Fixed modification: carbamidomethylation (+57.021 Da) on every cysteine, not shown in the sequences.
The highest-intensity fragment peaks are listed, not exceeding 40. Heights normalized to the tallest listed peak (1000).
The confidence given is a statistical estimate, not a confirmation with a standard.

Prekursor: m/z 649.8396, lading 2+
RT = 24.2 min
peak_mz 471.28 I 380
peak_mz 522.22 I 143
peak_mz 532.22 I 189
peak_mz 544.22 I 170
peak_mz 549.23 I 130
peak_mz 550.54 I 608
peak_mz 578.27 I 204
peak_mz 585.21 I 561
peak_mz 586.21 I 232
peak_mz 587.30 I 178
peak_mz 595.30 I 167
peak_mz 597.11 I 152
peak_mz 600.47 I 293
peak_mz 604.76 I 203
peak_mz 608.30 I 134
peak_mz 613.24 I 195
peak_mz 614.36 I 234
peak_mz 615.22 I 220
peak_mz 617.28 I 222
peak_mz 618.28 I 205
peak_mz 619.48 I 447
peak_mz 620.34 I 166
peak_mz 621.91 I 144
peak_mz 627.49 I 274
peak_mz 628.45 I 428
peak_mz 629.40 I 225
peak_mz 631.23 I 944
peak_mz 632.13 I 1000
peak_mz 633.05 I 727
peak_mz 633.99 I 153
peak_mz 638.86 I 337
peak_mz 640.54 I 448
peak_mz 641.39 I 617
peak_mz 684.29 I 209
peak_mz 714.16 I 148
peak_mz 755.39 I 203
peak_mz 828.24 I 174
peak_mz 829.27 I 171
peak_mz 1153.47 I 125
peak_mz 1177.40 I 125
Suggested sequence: SGGAAAEAVNPQVK, good, 90%
Mods: none
Calculated monoisotopic mass: 1297.6626 Da
Mass error: +1.6 ppm
Matched intensity: 22%
Backbone bonds with an ion: 5 of 13
Ions assigned: 471.28 y4; 585.21 y5; 684.29 y6; 755.39 y7; 549.23 y11++; 544.22 b7; 714.16 b9; 828.24 b10; 640.54 precursor-H2O++; 586.21 y5 13C

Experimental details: Proteolytic enzyme: trypsin. Precursors were fragmented using CID. Fragment masses are of low resolution, good to about 0.5 m/z.